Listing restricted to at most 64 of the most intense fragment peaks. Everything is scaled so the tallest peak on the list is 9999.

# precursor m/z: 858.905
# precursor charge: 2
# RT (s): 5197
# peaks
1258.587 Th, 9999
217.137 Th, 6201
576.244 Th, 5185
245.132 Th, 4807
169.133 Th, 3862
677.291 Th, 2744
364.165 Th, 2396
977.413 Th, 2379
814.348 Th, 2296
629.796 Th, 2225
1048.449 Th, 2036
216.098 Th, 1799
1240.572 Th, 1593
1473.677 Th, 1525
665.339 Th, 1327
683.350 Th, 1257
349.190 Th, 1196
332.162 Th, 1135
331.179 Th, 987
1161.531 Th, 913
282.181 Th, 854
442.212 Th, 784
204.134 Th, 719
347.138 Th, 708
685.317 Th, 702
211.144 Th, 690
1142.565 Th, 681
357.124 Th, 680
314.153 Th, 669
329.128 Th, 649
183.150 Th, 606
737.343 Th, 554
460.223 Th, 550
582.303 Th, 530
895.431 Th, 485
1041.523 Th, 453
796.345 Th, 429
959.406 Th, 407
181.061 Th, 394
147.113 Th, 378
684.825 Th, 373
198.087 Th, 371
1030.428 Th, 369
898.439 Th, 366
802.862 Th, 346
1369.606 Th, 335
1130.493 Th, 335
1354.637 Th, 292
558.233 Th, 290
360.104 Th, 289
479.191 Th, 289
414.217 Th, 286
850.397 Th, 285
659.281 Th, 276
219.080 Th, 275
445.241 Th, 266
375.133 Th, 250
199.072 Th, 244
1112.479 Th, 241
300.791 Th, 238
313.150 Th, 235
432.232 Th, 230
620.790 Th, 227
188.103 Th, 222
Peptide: LMSH(ox)ALAYHTPDC(cam)GK
Estimated probability: 0.60
Other candidates: LM(ox)SHALAYHTPDC(cam)GK, probability 0.25
The peaks do not settle the modification site.
Peak identities (best match): 147.113 y1, 204.134 y2, 364.165 y3, 479.191 y4, 576.244 y5, 677.291 y6, 814.348 y7, 977.413 y8, 1048.449 y9, 1161.531 y10, 245.132 b2, 332.162 b3, 347.138 y3-NH3, 558.233 y5-H2O, 659.281 y6-H2O, 796.345 y7-H2O, 959.406 y8-H2O, 314.153 b3-H2O, 217.137 a2, 219.080 int. MS

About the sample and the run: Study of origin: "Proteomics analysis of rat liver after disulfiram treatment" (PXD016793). The biological source of the sample is Rattus norvegicus. Recorded for this sample: strain: Sprague-Dawley; material: liver; treatment: disulfiram; dose: 100 mg/kg body weight; medium: standard diet; time: 12 weeks. The sample was digested using trypsin. Fragmentation was carried out by HCD, with Q Exactive as the instrument.